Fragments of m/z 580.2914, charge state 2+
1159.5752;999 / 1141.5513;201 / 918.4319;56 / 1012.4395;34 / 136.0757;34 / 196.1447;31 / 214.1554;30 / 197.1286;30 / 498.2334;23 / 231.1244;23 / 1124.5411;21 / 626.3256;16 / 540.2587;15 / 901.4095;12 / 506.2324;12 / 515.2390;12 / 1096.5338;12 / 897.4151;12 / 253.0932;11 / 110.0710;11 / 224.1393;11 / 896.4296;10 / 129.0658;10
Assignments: 498.23: y4; 626.33: y5 +K; 918.43: y7 +YE; 901.41: y7-NH3; 224.14: b2-H2O; 896.43: b7-H2O; 897.42: b7-NH3; 506.23: b8-NH3++; 214.16: a2; 1159.58: p; 110.07: immonium H; 136.08: immonium Y
Match: QIYEKHDNL (90%)
Monoisotopic mass: 1158.5669 Da; Precursor mass error: +1.1 ppm; Explained intensity: 75%; Bonds covered: 3 of 8; Protein: DNA replication licensing factor MCM3 (MCM3, P25205); Order not shown by the fragments: Q1-I2, Y3-E4, H6-L9

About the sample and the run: Sample: Homo sapiens. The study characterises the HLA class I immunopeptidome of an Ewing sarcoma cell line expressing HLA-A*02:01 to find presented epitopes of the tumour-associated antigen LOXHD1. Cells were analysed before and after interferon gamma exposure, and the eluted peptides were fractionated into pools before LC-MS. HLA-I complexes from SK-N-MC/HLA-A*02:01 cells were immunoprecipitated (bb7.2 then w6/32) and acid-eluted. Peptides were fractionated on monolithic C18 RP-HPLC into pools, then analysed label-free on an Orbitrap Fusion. Conditions of this sample: run type: fraction series; strain: SK-N-MC expressing HLA-A*02:01; material: cells; health: Ewing sarcoma; treatment: untreated; extract: HLA class I peptides (bb7.2 immunoprecipitation); fraction: 2. Protease treatment was omitted before the peptides were measured. The spectra were recorded on Orbitrap Fusion.